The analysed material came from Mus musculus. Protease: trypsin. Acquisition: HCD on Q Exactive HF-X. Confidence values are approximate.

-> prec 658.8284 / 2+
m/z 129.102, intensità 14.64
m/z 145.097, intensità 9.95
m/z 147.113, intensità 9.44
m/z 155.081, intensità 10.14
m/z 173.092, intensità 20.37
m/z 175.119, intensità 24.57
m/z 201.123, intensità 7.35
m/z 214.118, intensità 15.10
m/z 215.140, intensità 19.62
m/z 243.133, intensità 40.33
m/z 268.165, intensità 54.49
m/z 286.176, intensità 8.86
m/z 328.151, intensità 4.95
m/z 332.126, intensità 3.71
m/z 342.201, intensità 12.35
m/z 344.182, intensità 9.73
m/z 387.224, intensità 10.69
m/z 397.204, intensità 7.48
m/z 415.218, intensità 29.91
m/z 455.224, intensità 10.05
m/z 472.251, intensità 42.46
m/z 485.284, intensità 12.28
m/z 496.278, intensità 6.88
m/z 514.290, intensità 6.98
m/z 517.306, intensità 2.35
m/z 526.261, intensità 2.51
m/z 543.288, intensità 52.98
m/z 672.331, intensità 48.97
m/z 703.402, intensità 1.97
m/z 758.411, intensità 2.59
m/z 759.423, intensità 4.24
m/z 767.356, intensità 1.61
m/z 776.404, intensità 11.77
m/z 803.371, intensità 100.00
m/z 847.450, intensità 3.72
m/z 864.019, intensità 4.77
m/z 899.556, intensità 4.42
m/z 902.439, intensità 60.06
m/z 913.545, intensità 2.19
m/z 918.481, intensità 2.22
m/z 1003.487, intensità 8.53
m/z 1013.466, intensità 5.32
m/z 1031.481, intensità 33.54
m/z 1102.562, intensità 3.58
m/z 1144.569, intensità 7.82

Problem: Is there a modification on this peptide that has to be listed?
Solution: No modifications to list.

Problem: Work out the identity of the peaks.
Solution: y1 at 175.119, y4 at 472.251, y5 at 543.288, y6 at 672.331, y7 at 803.371, y8 at 902.439, y9 at 1031.481, y10 at 1144.569, b2 at 173.092, b3 at 286.176, b4 at 415.218, b5 at 514.290, y4-NH3 at 455.224, y5-NH3 at 526.261, y9-H2O at 1013.466, b2-H2O at 155.081, b3-H2O at 268.165, b4-H2O at 397.204, b5-H2O at 496.278, a2 at 145.097, a4 at 387.224, internal TL at 215.140, internal LE at 243.133, internal MEA at 332.126, internal LEV at 342.201, internal TLE at 344.182

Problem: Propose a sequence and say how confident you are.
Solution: ATLEVMEAPAER (secure, 99%)